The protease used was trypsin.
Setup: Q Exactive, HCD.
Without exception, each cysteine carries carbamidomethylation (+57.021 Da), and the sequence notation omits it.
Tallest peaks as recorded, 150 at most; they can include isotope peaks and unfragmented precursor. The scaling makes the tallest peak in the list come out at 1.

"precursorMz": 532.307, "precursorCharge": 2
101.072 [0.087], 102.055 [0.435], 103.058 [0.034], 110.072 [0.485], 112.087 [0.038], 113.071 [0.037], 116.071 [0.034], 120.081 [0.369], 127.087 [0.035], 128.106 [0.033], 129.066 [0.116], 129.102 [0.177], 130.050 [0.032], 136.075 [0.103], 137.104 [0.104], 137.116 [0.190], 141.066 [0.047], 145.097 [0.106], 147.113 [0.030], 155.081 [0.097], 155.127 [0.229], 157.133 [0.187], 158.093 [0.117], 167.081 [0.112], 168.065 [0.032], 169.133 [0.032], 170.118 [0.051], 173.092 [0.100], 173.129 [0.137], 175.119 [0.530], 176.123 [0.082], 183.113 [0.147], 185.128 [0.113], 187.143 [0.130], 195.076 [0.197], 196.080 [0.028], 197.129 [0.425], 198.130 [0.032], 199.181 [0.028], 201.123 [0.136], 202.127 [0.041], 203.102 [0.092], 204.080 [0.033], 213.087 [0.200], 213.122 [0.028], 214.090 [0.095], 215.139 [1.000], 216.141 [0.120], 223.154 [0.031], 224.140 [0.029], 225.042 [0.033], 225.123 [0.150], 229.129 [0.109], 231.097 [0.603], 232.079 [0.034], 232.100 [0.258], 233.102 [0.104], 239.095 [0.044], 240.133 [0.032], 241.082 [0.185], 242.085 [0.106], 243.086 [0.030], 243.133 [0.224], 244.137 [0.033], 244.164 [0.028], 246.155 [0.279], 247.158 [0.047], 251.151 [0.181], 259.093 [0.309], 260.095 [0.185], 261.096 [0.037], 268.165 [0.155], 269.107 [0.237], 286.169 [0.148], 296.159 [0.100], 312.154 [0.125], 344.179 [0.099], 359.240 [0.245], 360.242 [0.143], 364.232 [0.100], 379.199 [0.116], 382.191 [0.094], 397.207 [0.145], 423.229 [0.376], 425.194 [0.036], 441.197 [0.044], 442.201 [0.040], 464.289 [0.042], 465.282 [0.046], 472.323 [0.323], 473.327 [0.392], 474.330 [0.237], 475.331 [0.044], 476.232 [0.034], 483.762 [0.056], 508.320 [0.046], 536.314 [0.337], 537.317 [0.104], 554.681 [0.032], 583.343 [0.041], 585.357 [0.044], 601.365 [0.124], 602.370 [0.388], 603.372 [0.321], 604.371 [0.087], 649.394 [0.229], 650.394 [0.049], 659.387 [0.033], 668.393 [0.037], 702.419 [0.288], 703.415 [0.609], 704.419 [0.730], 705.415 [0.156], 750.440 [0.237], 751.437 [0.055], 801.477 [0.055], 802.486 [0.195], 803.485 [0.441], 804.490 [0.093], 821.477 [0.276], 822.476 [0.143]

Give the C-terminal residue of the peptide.
K, lysine.

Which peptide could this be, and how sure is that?
ELATLLHMK(+8), 99%

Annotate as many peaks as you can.
y1 +K(+8) 155.127, y2 +M 286.169, y3 +H 423.229, y4 +L 536.314, y5 +L 649.394, y6 +T 750.440, y7 +A 821.477, b2 +EL 243.133, y1-H2O 137.116, b2-H2O 225.123, b3-H2O 296.159, b4-H2O 397.207, a1 102.055, a2 215.139, LLH internal 364.232, LHM internal 382.191, TLLH internal 465.282, Imm-H 110.072, a1 13C 103.058, a2 13C 216.141, b2 13C 244.137, y4 13C 537.317, y5 13C 650.394, y6 13C 751.437, y7 13C 822.476

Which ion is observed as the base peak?
You are looking at a2 at m/z 215.139, which corresponds to the first 2 residues (EL), charge 1+, minus CO.

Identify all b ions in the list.
b2.

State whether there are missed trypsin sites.
No.